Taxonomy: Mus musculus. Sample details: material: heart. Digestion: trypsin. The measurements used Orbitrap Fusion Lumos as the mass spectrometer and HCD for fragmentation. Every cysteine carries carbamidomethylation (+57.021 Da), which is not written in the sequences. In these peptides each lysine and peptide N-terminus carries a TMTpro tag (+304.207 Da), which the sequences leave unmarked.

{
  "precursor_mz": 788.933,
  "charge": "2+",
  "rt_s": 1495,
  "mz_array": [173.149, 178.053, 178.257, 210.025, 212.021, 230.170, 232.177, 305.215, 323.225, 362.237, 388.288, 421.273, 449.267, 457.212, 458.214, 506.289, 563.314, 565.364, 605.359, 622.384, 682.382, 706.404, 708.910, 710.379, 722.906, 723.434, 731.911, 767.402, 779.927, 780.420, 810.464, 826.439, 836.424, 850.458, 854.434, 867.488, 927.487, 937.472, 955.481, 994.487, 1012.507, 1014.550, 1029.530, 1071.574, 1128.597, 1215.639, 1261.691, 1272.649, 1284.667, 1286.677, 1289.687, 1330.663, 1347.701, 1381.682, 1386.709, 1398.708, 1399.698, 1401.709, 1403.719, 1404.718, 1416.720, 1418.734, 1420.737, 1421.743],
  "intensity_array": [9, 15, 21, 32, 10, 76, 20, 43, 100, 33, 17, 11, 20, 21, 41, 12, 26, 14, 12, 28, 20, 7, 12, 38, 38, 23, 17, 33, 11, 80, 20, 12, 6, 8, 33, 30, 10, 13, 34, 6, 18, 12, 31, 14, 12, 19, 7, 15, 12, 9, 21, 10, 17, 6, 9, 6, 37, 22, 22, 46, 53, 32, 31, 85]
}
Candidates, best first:
1. GSGGFGSTGKN (99%)
PTMs: only the fixed ones
Chemical formula: C55[13C]14H111N15[15N]4O22
Calculated mass: 1575.8502 Da
Explained intensity: 45%
From protein: Deoxyuridine 5'-triphosphate nucleotidohydrolase (Dut, Q9CQ43)
Observed mass: 1575.851 Da
Residues whose order the peaks leave open: none
Fragment annotation:
565.364,y2 +KN
622.384,y3 +G
723.434,y4 +T
810.464,y5 +S
867.488,y6 +G
1014.550,y7 +F
1071.574,y8 +G
1128.597,y9 +G
1215.639,y10 +S
362.237,b1 +G
449.267,b2 +S
506.289,b3 +G
563.314,b4 +G
710.379,b5 +F
767.402,b6 +G
854.434,b7 +S
955.481,b8 +T
1012.507,b9 +G
722.906,b10²⁺ +K
605.359,y3-NH3
706.404,y4-NH3
850.458,y6-NH3
836.424,b7-H2O
937.472,b8-H2O
994.487,b9-H2O
421.273,a2
682.382,a5
826.439,a7
927.487,a8
779.927,precursor-H2O²⁺
780.420,precursor-NH3²⁺
305.215,whole tag